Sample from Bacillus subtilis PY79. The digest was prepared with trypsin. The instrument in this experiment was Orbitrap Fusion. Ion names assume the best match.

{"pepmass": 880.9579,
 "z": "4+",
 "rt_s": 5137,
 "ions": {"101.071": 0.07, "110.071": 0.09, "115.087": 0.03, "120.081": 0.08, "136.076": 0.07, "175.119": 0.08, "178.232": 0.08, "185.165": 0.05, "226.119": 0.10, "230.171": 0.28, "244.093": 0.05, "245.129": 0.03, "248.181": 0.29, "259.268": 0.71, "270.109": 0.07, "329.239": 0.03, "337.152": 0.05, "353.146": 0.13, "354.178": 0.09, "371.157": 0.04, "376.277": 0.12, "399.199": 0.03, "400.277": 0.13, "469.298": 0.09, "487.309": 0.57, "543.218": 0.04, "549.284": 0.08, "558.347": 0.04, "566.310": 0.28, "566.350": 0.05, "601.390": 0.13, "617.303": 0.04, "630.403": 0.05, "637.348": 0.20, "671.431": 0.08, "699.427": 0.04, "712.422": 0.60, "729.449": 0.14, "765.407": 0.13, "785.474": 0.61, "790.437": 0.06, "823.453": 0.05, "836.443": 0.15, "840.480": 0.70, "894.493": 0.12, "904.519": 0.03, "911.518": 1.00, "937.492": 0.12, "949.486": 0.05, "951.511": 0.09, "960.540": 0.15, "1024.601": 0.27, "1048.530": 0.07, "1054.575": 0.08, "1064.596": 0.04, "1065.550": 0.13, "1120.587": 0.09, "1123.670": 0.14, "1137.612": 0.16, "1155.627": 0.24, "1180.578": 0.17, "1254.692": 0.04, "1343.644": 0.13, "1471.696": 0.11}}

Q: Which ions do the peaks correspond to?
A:
y1 175.119
y4 566.310
y5 637.348
y6 765.407
y7 836.443
y8 937.492
y9 1065.550
y10 1180.578
y11 1343.644
y12 1471.696
b2 400.277
b3 487.309
b5 712.422
b6 840.480
b7 911.518
b8 1024.601
b9 1123.670
y4-NH3 549.284
y9-NH3 1048.530
b3-H2O 469.298
b4-H2O 566.350
b6-NH3 823.453
b7-NH3 894.493
PQ internal 226.119
DQ internal 244.093
PF internal 245.129
PQQ internal 354.178
immonium Q 101.071
immonium F 120.081
immonium Y 136.076
intact tag 230.171

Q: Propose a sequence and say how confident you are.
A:
#1 (tmt)-AVSPQQAIVIADQNNASIQYDQTAQAPFFR | near certain